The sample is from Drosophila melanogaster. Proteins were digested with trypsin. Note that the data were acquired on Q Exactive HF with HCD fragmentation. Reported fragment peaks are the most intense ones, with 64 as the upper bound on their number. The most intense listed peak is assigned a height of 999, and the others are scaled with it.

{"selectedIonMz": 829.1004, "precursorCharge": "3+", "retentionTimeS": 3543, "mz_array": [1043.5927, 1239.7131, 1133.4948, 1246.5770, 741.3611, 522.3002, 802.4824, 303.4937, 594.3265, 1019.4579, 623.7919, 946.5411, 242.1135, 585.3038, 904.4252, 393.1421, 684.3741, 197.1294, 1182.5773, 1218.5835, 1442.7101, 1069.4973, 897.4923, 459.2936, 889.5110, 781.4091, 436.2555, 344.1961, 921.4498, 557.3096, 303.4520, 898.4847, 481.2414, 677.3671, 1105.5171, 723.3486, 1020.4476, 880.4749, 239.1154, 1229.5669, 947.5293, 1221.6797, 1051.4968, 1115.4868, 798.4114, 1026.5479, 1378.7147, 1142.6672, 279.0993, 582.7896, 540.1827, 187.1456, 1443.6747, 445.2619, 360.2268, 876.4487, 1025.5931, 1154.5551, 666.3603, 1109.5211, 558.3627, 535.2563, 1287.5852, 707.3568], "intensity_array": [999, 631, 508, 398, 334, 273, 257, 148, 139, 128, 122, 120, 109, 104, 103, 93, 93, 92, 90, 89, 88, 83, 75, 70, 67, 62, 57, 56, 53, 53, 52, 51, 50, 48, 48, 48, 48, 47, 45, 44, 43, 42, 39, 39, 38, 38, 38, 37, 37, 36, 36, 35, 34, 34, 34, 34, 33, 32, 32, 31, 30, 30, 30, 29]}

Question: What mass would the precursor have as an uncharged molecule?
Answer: Computed: 2484.279 Da. Method: (m/z − 1.00728) × 3.

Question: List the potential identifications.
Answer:
1) HTIELM[+15.9949]YDNIPVPGSPFVVNVK (confidence 99%)

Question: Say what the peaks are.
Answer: internal PV 197.1294 | b(2) 239.1154 | internal PGS 242.1135 | internal YD 279.0993 | internal PFV 344.1961 | y(3) 360.2268 | internal YDN 393.1421 | y(8)-H2O²⁺ 436.2555 | y(8)²⁺ 445.2619 | y(4) 459.2936 | b(4) 481.2414 | y(10)²⁺ 522.3002 | internal PFVVN 557.3096 | y(5) 558.3627 | internal PGSPFV 585.3038 | b(5) 594.3265 | b(10)²⁺ 623.7919 | b(6)-CH4SO 677.3671 | b(6)-H2O 723.3486 | b(6) 741.3611 | y(7) 802.4824 | y(8) 889.5110 | b(7) 904.4252 | y(9) 946.5411 | b(8) 1019.4579 | y(10) 1043.5927 | b(9)-CH4SO 1069.4973 | b(9)-H2O 1115.4868 | b(9) 1133.4948 | y(11) 1142.6672 | b(10)-CH4SO 1182.5773 | a(10) 1218.5835 | b(10)-NH3 1229.5669 | y(12) 1239.7131 | b(10) 1246.5770 | b(12) 1442.7101

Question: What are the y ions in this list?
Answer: y3, y4, y5, y7, y8, y9, y10, y11 and y12.

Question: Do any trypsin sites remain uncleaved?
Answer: Zero missed sites.

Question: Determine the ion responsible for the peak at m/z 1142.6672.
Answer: m/z 1142.6672 is due to y(11), that is, the last 11 residues (VPGSPFVVNVK), charge 1+.

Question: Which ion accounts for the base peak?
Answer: The ion y(10) gives the peak at m/z 1043.5927; it corresponds to the last 10 residues (PGSPFVVNVK), charge 1+.